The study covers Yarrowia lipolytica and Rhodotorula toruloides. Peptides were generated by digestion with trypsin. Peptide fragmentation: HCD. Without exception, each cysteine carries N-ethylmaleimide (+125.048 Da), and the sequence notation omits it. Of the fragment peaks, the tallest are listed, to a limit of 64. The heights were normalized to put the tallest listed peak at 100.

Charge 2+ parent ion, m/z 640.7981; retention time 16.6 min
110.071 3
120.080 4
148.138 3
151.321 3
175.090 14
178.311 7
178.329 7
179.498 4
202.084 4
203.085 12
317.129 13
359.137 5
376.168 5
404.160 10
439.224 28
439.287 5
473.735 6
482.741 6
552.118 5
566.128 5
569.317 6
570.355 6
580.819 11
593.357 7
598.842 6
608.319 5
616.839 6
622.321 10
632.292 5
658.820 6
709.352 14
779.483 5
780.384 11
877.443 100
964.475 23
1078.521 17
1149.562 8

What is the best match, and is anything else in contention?
MANSPASSTATSR
How sure: 0.99

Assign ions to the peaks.
877.443 y9; 439.224 y9^2; 964.475 y10; 1078.521 y11; 709.352 y7; 175.090 a2; 317.129 b3; 203.085 b2; 780.384 y8; 404.160 b4; 622.321 y6; 1149.562 y12; 482.741 y10^2; 473.735 y10-18^2; 376.168 a4; 632.292 p-17^2; 202.084 internal-NS

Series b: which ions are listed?
b2, b3 and b4.

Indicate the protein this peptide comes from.
RHTO0S06e11606g1_1 (RHTO0S_06e11606g, A0A061AXG5, Rhodotorula toruloides), residues 55 to 67 (other genes whose proteins hold it: 1).

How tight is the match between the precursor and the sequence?
Computed m/z 640.7986, giving -0.8 ppm error.

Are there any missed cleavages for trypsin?
None present.